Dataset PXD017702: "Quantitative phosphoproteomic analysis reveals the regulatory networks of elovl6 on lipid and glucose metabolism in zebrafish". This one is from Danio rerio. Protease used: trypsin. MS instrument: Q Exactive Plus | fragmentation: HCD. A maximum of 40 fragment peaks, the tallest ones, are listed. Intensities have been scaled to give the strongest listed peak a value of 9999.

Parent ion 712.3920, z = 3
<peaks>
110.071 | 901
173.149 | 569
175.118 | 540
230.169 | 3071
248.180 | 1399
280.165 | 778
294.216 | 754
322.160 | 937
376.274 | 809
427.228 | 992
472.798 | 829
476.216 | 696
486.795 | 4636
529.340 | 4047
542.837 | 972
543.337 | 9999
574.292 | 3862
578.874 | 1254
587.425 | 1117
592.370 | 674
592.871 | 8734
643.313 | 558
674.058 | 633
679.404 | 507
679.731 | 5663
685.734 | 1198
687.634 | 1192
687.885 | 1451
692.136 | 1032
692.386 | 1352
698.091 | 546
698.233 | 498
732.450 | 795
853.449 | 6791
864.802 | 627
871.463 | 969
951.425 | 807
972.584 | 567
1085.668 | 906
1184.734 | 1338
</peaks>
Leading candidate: [TMT6plex]-K[TMT6plex]PSSNLVPLS[Phospho]PTNSR - 99%
PTMs: a TMT 6/10/11-plex tag on the N-terminus, a TMT 6/10/11-plex tag on K1 and phosphorylation on S10
Molecular formula: C84[13C]8H158N23[15N]2O30P
Mass error: -0.5 ppm
Share of listed intensity explained: 70%
Species: Danio rerio
Peaks accounted for: 175.118 (y1); 230.169 (tag ion); 294.216 (b1^2+); 322.160 (y6-H3PO4^2+); 427.228 (y8-H3PO4^2+); 476.216 (y8^2+); 486.795 (b5^2+); 543.337 (b6^2+); 574.292 (y5); 587.425 (b1); 592.871 (b7^2+); 643.313 (y6-H3PO4); 679.731 (precursor-H3PO4^3+); 732.450 (b10-H3PO4^2+); 853.449 (y8-H3PO4); 951.425 (y8); 972.584 (b5); 1085.668 (b6); 1184.734 (b7)